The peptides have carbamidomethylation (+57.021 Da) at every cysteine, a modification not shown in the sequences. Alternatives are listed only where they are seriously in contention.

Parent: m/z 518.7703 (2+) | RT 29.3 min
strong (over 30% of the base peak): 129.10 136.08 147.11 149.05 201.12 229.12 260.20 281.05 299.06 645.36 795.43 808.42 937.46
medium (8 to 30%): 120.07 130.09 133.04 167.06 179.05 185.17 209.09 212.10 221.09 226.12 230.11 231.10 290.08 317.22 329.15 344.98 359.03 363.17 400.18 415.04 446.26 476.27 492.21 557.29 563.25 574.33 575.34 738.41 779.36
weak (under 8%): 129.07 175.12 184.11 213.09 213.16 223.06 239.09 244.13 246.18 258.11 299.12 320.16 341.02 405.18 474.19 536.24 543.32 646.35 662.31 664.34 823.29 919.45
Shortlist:
- VEYAQEAVK (firm, 99%)
Modified residues: none
Chemical formula: C46H73N11O16
Calculated monoisotopic mass: 1035.5237 Da
Mass error: +2.3 ppm
Source protein: Proteasome subunit alpha type (psma8, Q6P0I2)
Location: 21-29
Neutral mass: 1035.526 Da
Termini: one end was not made by the enzyme
Residues whose order the peaks leave open: A4-Q5
Ions assigned: y1 (147.11), y2 (246.18), y3 (317.22), y4 (446.26), y6 (645.36), y7 (808.42), y8 (937.46), b2 (229.12), y1-18 (129.10), y1-17 (130.09), y5-17 (557.29), y8-18 (919.45), a2 (201.12), int. AQE (329.15), int. YAQ (363.17), int. AQEA (400.18), int. EYAQ (492.21), Y immonium (136.08)

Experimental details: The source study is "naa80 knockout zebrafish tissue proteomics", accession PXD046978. Species sampled: Danio rerio. Sample conditions: material: gut; genotype: wild type. Enzyme used for proteolysis: trypsin. Setup: Orbitrap Exploris 480, HCD.